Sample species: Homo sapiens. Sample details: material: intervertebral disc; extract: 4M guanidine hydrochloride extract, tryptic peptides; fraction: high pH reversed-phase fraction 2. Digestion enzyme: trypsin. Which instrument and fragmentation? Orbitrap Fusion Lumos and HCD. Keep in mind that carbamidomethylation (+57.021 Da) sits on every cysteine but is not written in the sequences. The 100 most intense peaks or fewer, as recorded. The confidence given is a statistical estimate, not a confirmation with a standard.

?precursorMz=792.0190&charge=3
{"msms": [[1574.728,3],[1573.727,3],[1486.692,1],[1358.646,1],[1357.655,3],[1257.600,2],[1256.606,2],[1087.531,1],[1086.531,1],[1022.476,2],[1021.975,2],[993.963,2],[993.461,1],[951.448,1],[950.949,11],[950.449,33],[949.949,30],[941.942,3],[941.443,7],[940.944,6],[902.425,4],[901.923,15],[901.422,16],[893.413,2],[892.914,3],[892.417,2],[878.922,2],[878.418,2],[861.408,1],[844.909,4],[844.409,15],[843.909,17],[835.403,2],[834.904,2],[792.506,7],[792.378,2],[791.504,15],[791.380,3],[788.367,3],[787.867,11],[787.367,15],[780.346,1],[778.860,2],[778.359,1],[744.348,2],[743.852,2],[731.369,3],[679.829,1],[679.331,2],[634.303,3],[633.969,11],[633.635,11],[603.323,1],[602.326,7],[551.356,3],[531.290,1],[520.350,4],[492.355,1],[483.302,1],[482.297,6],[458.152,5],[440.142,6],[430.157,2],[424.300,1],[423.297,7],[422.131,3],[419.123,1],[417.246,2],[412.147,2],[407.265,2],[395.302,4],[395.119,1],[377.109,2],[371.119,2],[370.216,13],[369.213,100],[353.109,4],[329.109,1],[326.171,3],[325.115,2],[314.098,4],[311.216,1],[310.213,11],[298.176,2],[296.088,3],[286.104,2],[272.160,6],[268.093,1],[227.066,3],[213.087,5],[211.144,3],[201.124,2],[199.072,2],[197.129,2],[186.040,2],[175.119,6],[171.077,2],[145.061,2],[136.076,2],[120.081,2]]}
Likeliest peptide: EDSGSPDLSETTS(-18.01)AFHEANLER [leaning] or EDSGSPDLSETT(-18.01)SAFHEANLER [doubtful]
Organism: Homo sapiens; Measured neutral mass: 2373.035 Da
Fragment ions, assuming the first: y17^2 M+1 = 950.449, y17^2 = 949.949, y15^2 = 843.909, y16^2 = 901.422, y14^2 = 787.367, y15^2 M+1 = 844.409, y16^2 M+1 = 901.923, y17^2 M+2 = 950.949, y14^2 M+1 = 787.867, y17-H2O^2 M+1 = 941.443, y5 = 602.326, y17-H2O^2 = 940.944, y1 = 175.119, b5-H2O = 458.152, b3-H2O = 314.098, y15^2 M+2 = 844.909, y16^2 M+2 = 902.425, y14^2 M+2 = 788.367, y16-NH3^2 = 892.914, b2-H2O = 227.066, y14 M+1 = 1574.728, y6 = 731.369, internal PDL = 326.171, y17-H2O^2 M+2 = 941.942, y12 = 1357.655, y14 = 1573.727, y12^2 = 679.331, y19^2 M+1 = 1022.476, y13^2 = 743.852, b4-H2O = 371.119, y3 = 417.246, Imm-F = 120.081, y16-H2O^2 = 892.417, y19^2 = 1021.975, y13^2 M+1 = 744.348, y16-NH3^2 M+1 = 893.413, y15-H2O^2 = 834.904, y15-H2O^2 M+1 = 835.403, y18^2 M+1 = 993.963, y11 M+1 = 1257.600, y14-NH3^2 = 778.860, y11 = 1256.606, y9 = 1086.531, y14-H2O^2 = 778.359, y4 = 531.290, y12^2 M+1 = 679.829, y18^2 = 993.461, y13 = 1486.692, y17^2 M+3 = 951.448, y9 M+1 = 1087.531